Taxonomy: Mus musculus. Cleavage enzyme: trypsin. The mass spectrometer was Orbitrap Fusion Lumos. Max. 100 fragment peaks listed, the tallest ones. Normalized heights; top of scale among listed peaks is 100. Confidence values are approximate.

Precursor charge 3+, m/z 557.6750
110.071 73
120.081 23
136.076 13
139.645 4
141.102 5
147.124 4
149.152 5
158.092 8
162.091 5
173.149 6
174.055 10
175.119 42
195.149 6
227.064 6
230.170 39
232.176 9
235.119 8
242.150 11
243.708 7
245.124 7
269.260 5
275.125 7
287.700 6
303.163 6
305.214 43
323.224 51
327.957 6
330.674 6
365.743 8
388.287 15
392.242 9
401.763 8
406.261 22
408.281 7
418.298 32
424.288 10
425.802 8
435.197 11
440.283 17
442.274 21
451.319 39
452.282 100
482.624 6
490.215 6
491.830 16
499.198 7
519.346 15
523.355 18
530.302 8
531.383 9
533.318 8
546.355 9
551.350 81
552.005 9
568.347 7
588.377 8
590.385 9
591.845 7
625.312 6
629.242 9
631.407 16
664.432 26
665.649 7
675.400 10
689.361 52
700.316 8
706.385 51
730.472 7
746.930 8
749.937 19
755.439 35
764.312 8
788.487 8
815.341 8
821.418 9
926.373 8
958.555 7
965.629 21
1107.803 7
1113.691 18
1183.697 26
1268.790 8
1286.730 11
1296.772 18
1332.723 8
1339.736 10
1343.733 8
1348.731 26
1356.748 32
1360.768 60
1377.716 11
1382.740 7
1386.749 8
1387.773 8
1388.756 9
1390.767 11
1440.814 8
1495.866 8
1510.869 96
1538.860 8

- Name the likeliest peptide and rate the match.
  [TMTpro]-LK[TMTpro]DW[Dioxidation]LISR - 0.90

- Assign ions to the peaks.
  175.119 [y1]; 706.385 [y5]; 821.418 [y6]; 418.298 [b1]; 425.802 [b2^2]; 965.629 [b3]; 1183.697 [b4]; 1296.772 [b5]; 158.092 [y1-NH3]; 245.124 [y2-NH3]; 689.361 [y5-NH3]; 1268.790 [a5]; 552.005 [parent-NH3^3]; 305.214 [intact tag]

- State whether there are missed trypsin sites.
  1 altogether: after K2.

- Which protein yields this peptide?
  Probable leucine--tRNA ligase, mitochondrial (Lars2, Q8VDC0), residues 443 to 450.